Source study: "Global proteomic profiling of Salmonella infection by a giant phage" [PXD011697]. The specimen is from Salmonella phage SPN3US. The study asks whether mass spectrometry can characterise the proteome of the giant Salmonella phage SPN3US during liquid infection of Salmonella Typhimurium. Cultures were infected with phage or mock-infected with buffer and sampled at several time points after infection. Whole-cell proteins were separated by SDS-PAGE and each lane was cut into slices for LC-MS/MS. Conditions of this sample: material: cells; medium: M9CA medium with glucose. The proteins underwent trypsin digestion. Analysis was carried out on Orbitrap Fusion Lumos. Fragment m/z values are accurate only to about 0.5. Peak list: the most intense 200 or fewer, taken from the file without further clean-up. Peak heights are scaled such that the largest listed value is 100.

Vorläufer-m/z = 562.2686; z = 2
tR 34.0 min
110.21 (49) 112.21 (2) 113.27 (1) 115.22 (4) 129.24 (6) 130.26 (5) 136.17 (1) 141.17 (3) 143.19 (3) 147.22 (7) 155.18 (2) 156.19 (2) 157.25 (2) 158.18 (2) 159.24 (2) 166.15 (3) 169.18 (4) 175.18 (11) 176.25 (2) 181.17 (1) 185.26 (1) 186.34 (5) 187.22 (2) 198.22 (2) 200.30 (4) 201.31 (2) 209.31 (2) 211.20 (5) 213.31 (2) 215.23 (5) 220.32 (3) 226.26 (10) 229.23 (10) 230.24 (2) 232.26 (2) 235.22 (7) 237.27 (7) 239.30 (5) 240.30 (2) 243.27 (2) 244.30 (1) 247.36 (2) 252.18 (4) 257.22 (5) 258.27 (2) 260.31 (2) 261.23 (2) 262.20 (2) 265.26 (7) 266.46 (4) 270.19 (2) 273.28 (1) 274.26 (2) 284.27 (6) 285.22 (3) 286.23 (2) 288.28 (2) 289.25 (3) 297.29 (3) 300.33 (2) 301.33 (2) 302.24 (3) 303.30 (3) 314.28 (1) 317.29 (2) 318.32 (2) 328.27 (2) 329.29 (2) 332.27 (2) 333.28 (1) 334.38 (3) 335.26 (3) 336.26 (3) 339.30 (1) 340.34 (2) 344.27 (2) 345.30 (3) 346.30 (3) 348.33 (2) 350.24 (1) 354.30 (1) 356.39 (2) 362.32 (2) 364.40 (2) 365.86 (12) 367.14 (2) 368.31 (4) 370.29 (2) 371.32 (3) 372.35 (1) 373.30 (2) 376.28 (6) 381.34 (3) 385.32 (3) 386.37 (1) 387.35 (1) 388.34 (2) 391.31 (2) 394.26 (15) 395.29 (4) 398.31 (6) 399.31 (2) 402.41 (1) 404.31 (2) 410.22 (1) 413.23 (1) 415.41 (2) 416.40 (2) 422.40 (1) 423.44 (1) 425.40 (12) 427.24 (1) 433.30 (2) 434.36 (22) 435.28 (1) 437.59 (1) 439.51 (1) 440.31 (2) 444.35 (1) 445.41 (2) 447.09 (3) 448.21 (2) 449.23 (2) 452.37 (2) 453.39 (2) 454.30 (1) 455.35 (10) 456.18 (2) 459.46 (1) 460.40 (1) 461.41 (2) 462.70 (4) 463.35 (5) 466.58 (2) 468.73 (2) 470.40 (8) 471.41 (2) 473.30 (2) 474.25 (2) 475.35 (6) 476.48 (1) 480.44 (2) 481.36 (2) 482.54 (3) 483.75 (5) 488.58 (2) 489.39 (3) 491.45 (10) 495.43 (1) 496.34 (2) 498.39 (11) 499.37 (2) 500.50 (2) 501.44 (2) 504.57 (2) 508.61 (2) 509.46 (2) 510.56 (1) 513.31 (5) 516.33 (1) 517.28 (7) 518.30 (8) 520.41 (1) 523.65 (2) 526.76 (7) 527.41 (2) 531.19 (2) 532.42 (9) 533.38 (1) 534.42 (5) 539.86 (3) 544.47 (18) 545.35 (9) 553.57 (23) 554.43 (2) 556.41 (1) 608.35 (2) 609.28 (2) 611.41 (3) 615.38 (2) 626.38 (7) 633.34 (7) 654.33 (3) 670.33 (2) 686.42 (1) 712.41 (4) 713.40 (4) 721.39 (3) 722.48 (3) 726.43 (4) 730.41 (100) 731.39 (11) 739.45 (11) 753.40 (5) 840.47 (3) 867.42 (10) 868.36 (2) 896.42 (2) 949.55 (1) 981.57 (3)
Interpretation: [Acetyl]-DVHPTHYGR
ID confidence: about even, 60%
Measured neutral mass: 1122.523 Da
Assignments: 110.21 [imm H]; 175.18 [y1]; 229.23 [a2]; 257.22 [b2]; 365.86 [y6++]; 376.28 [b3-H2O]; 394.26 [b3]; 395.29 [y3]; 425.40 [y7-H2O++]; 434.36 [y7++]; 532.42 [y4]; 533.38 [y4 isotope]; 553.57 [parent-H2O++]; 633.34 [y5]; 713.40 [y6-NH3]; 730.41 [y6]; 731.39 [y6 isotope]; 867.42 [y7]; 868.36 [y7 isotope]